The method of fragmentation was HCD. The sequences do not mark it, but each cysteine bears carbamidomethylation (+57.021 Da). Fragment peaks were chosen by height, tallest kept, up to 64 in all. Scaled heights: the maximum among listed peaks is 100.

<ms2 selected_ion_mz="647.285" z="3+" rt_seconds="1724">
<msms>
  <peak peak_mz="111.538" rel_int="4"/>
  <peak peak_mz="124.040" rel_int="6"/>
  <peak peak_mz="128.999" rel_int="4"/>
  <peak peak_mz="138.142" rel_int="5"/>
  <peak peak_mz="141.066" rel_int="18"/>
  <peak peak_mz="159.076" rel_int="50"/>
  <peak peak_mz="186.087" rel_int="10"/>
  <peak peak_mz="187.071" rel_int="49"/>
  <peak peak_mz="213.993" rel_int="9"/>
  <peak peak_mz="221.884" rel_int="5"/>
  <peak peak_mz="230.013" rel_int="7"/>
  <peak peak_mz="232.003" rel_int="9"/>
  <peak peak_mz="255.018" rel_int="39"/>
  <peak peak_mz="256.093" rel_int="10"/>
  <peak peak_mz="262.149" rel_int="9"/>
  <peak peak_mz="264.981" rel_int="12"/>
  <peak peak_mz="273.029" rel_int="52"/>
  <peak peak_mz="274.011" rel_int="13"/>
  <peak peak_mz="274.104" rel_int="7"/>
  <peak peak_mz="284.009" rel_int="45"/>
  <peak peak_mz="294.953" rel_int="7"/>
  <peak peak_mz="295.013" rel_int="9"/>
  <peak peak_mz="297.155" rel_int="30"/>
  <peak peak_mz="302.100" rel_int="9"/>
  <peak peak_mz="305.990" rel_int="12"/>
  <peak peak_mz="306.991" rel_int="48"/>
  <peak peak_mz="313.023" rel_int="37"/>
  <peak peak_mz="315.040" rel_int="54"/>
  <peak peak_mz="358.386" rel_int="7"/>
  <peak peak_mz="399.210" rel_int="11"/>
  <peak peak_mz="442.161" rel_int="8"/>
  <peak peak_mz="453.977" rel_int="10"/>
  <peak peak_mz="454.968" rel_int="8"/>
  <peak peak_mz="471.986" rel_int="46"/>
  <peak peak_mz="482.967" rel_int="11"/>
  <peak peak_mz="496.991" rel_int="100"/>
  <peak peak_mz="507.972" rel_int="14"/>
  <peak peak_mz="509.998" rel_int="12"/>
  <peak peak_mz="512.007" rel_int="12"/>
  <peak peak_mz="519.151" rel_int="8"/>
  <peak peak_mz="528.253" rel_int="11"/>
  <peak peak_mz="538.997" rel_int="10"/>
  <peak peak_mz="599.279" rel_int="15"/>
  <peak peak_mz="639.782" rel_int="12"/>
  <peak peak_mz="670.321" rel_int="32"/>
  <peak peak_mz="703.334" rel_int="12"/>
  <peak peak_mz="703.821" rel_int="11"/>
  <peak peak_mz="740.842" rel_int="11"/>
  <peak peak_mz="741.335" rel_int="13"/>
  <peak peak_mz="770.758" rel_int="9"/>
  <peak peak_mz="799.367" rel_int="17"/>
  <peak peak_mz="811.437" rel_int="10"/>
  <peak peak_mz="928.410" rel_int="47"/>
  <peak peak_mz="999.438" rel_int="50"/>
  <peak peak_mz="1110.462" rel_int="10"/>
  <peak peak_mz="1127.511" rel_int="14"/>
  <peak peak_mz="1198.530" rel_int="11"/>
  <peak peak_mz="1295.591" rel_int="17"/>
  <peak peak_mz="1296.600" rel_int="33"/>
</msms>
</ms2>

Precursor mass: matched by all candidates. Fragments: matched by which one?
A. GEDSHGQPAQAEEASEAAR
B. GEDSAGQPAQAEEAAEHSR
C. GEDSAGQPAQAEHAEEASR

Option B. Tally of matched b and y ions: 2 for A, 14 for B and 11 for C.

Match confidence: secure, 99%
Identified fragments: y9 = 999.438, a2 = 159.076, b2 = 187.071, y8 = 928.410, y6 = 670.321, internal QPA = 297.155, y7 = 799.367, y12 = 1295.591, y5 = 599.279, y10 = 1127.511, y13-H2O 2+ = 703.334, y12-NH3 2+ = 639.782, y13-NH3 2+ = 703.821, y4 = 528.253, y11 = 1198.530, y14 2+ = 740.842, y3 = 399.210, y10-NH3 = 1110.462, b3 = 302.100, y2 = 262.149, b5-H2O = 442.161, a3 = 274.104